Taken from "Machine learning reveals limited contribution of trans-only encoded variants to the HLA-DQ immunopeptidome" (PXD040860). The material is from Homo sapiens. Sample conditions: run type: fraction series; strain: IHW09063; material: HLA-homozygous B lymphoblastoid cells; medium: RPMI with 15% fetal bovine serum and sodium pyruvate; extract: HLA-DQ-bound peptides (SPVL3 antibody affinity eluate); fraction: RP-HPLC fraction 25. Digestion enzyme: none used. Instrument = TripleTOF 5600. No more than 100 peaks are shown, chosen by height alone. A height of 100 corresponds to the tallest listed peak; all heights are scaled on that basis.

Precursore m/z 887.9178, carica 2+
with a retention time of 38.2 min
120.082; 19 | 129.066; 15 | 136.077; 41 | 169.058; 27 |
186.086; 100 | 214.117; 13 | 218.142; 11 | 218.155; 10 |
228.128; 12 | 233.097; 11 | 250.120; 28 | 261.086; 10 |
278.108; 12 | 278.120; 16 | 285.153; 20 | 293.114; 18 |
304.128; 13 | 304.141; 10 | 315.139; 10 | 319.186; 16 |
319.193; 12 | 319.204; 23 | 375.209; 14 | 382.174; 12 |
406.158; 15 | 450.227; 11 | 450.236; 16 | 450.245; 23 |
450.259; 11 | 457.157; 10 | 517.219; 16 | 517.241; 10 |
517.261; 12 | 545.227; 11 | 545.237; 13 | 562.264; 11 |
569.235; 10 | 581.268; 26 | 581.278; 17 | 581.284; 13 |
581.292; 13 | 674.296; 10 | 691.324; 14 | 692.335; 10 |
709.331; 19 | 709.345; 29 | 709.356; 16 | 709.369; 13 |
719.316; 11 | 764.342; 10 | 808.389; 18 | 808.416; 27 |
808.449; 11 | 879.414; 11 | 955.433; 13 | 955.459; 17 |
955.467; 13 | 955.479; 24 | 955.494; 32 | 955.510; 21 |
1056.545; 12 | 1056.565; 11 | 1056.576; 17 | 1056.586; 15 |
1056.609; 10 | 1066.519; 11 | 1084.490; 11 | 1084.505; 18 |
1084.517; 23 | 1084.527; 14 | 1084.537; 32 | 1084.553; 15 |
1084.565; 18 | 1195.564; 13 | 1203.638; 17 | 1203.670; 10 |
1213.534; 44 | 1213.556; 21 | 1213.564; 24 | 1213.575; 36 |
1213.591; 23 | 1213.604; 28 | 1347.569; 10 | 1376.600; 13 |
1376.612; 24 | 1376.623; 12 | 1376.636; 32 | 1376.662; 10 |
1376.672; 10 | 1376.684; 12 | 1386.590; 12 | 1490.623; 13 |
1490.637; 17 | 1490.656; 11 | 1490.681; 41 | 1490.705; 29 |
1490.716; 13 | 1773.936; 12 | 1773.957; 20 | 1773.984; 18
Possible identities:
* GQVNYEEFVQMMTAK, 99%
Modifications: none; Formula: C77H119N19O25S2; Precursor mass error: +8.1 ppm; Matched intensity: 31%; Bonds covered: 12 of 14; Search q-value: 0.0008; Organism: Homo sapiens
What each peak is: 120.082 -> Imm-F, 136.077 -> Imm-Y, 169.058 -> b2-NH3+, 186.086 -> b2+, 218.155 -> y2+, 285.153 -> b3+, 304.128 -> internal-MTA, 319.193 -> y3+, 375.209 -> internal-FVQ, 382.174 -> b4-NH3+, 406.158 -> internal-EEF, 450.236 -> y4+, 545.237 -> b5-NH3+, 562.264 -> b5+, 581.278 -> y5+, 674.296 -> b6-NH3+, 691.324 -> b6+, 692.335 -> b6+ M+1, 709.331 -> y6+, 808.416 -> y7+, 879.414 -> p-NH3++, 955.479 -> y8+, 1066.519 -> b9+, 1084.517 -> y9+, 1195.564 -> y10-H2O+, 1213.556 -> y10+, 1376.623 -> y11+, 1490.656 -> y12+